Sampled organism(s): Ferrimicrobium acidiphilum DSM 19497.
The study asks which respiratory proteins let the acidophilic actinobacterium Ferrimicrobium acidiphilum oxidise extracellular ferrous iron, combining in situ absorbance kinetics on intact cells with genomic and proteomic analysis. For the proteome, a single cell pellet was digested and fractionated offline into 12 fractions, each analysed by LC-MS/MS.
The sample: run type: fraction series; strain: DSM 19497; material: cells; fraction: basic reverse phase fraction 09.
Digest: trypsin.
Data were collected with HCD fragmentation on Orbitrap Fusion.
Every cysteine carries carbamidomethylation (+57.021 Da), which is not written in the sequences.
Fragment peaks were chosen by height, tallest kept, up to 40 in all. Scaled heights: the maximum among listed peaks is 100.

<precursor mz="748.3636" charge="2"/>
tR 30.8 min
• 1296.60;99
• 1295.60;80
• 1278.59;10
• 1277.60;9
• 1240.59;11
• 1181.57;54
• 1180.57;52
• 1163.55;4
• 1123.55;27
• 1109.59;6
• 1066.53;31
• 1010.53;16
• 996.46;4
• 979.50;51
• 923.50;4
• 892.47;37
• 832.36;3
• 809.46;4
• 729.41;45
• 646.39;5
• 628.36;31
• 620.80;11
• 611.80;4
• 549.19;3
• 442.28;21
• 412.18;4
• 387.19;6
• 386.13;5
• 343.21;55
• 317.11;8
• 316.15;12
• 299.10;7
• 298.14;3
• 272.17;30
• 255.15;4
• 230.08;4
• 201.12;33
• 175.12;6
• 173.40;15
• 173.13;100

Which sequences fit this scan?
SLDGGSSYTWVAPR, 99%

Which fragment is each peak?
173.13 (a2) | 175.12 (y1) | 201.12 (b2) | 230.08 (int DGG) | 255.15 (y2-NH3) | 272.17 (y2) | 298.14 (b3-H2O) | 316.15 (b3) | 317.11 (int DGGS) | 343.21 (y3) | 412.18 (b5-H2O) | 442.28 (y4) | 628.36 (y5) | 729.41 (y6) | 892.47 (y7) | 979.50 (y8) | 1066.53 (y9) | 1123.55 (y10) | 1163.55 (y11-NH3) | 1180.57 (y11) | 1181.57 (y11 M+1) | 1277.60 (y12-H2O) | 1278.59 (y12-H2O M+1) | 1295.60 (y12) | 1296.60 (y12 M+1)

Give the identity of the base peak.
You are looking at a2 at m/z 173.13, which corresponds to the first 2 residues (SL), charge 1+, minus CO.

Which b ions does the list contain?
b2 and b3.